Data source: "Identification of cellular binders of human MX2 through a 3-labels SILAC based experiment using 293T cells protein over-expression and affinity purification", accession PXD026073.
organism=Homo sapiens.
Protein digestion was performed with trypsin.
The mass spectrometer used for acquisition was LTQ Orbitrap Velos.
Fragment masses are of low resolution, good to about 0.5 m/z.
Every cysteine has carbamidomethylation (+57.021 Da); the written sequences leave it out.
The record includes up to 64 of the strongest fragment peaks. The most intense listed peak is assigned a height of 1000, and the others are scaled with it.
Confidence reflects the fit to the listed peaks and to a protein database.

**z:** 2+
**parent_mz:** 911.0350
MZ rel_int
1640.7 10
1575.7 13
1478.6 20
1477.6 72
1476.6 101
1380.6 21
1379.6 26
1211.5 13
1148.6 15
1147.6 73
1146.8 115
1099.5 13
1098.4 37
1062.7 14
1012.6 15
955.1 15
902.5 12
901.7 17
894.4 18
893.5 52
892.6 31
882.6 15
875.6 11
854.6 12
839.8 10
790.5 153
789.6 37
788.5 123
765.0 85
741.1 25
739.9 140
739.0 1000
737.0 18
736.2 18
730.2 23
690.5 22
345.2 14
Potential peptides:
1. LK[+4.0251]VPPAINQFTQALDR[+6.0201], probability 90%
Chemical formula: C76[13C]6H131[2H]4N23O23 | Share of listed intensity explained: 59% | Bond coverage: 4 of 15 | Source protein: Large ribosomal subunit protein eL8 (RPL7A, P62424) | Residues: 74-89 | Taxon: Homo sapiens | Observed mass: 1820.055 Da | Residues whose order the peaks leave open: L1-K2, P5-I7, N8-R16
Interpreted peaks: y12 2+ = 690.5 | y13 2+ = 739.0 | y14 2+ = 788.5 | y9 = 1098.4 | y9 13C = 1099.5 | y12 = 1379.6 | y12 13C = 1380.6 | y13 = 1476.6 | y13 13C = 1477.6